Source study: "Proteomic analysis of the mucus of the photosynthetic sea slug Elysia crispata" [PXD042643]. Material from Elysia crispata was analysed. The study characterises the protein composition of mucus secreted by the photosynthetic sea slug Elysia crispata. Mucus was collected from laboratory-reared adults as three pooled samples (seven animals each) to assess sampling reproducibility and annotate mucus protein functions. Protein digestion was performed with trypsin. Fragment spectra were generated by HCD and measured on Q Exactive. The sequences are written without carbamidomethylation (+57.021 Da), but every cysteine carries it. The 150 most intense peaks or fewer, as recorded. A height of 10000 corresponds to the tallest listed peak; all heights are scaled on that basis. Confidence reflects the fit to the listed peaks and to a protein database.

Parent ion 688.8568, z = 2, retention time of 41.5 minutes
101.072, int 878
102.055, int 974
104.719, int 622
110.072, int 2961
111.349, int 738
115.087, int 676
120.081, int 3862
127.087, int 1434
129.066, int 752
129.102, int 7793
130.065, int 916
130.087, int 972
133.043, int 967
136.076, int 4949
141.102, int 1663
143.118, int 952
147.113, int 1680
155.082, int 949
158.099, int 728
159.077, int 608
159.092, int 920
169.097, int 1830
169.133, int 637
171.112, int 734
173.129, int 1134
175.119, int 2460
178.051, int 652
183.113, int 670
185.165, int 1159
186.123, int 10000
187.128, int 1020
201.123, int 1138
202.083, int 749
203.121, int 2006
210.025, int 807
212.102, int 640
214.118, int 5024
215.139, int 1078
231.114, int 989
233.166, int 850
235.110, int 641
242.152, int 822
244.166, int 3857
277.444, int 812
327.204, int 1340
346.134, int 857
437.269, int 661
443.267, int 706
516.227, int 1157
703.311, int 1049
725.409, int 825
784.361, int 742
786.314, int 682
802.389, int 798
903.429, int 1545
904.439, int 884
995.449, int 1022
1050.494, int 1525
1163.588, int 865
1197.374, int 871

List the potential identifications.
1. NVLFTVENTDPK: 0.99

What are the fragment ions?
imm. E 102.055, imm. F 120.081, y1-H2O 129.102, y1-NH3 130.087, y1 147.113, a2 186.123, a2 iso1 187.128, b2 214.118, y2 244.166, b3 327.204, y6 703.311, y7 802.389, y8 903.429, y8 iso1 904.439, y9 1050.494, y10 1163.588

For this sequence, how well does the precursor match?
The expected m/z is 688.8564, making the error +0.5 ppm.

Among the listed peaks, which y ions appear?
y1, y2, y6, y7, y8, y9 and y10.

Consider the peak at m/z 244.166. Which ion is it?
That peak, m/z 244.166, is y2: the last 2 residues (PK), charge 1+.